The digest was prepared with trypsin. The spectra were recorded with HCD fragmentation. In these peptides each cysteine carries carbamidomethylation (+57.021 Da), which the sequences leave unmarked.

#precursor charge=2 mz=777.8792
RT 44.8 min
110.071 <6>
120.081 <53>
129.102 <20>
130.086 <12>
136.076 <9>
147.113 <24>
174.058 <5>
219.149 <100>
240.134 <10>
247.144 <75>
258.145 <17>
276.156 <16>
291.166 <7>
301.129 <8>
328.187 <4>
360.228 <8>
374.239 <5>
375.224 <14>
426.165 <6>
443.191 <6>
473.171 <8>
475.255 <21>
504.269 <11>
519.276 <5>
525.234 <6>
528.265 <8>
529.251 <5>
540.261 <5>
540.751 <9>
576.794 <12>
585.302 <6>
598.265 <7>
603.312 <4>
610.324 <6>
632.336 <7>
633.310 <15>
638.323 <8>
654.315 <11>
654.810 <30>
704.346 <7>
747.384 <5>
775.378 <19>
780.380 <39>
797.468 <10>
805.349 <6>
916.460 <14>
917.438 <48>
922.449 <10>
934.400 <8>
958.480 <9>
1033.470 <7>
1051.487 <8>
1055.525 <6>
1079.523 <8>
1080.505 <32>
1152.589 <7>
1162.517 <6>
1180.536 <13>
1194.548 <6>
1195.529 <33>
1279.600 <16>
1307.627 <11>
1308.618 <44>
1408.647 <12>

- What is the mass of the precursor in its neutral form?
  1553.744 Da, calculated as (m/z − 1.00728) × 2.

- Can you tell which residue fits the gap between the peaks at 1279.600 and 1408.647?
  The gap equals 129.047 and corresponds to glutamine (Q) with deamidation, which has a residue mass of 129.043.

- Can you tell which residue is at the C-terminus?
  K (lysine).

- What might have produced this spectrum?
  1. FVLDYHFEEVQ[Deamidated]K (confidence 0.99)

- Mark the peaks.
  y1 = 147.113, y2 = 276.156, y3 = 375.224, y4 = 504.269, y5 = 633.310, y6 = 780.380, y7 = 917.438, y8 = 1080.505, y8^2 = 540.751, y9 = 1195.529, y9^2 = 598.265, y10 = 1308.618, y10^2 = 654.810, y11^2 = 704.346, b2 = 247.144, b3 = 360.228, b4 = 475.255, b5 = 638.323, b6 = 775.378, b7 = 922.449, b8 = 1051.487, b9 = 1180.536, b10 = 1279.600, b11 = 1408.647, y1-H2O = 129.102, y1-NH3 = 130.086, y2-H2O = 258.145, b8-H2O = 1033.470, b9-H2O = 1162.517, a2 = 219.149, a5 = 610.324, a6 = 747.384, internal-YH = 301.129, internal-VLD = 328.187, immonium H = 110.071, immonium F = 120.081, immonium Y = 136.076

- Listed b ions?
  b2, b3, b4, b5, b6, b7, b8, b9, b10 and b11.

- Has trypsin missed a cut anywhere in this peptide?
  Missed cleavages: none.

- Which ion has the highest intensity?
  For m/z 219.149, the assignment is a2: the first 2 residues (FV), charge 1+, minus CO.